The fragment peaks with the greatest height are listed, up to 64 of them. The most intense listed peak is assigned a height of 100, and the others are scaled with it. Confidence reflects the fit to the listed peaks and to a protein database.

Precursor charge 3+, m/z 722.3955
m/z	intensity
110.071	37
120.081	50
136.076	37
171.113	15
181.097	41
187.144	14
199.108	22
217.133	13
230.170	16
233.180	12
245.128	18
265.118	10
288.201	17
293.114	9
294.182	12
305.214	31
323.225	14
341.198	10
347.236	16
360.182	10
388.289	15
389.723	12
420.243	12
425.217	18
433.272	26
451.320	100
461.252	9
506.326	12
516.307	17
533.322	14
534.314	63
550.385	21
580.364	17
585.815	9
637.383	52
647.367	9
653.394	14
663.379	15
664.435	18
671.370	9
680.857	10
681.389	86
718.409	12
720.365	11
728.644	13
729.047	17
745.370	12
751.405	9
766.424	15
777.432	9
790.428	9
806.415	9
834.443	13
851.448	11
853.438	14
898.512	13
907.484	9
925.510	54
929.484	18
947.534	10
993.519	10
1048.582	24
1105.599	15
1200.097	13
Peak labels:
y(1) +K(tmtpro) 451.32
y(2) +E 580.36
y(3) +G 637.38
y(4) +E 766.42
y(5) +Y 929.48
b(1) +(tmtpro)-Q 433.27
b(2) +T 534.31
b(3) +F 681.39
b(5) +PF 925.51
b(2)-H2O 516.31
b(3)-H2O 663.38
b(7)-H2O 1105.60
a(2) 506.33
a(3) 653.39
internal PT-CO 171.11
internal PT-H2O 181.10
internal PT 199.11
internal FP-CO 217.13
internal FP 245.13
internal YE-CO 265.12
internal YE 293.11
immonium F 120.08
immonium Y 136.08
whole tag 305.21
Best hit: (tmtpro)-QTFPFPTIYEGEK(tmtpro)
Confidence: 99%
Modified residues: a TMTpro tag on the N-terminus and a TMTpro tag on K13 | Elemental formula: C90[13C]14H155N17[15N]4O28 | Monoisotopic mass: 2164.1702 Da | Precursor error: -2.5 ppm | Share of listed intensity explained: 58% | Bond coverage: 9 of 12 | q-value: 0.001 | Protein match: Small membrane A-kinase anchor protein (C2orf88, Q9BSF0) | Protein's organism: Homo sapiens | Neutral mass: 2164.165 Da | Residues whose order the peaks leave open: P4-F5, P6-I8

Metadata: The sample comes from Homo sapiens. The sample: run type: fraction series; material: spinal cord tissue; extract: high-pH reversed-phase peptide fraction; fraction: 06. Proteins were proteolysed with trypsin. The mass spectrometer used was Orbitrap Astral, with HCD as the fragmentation method.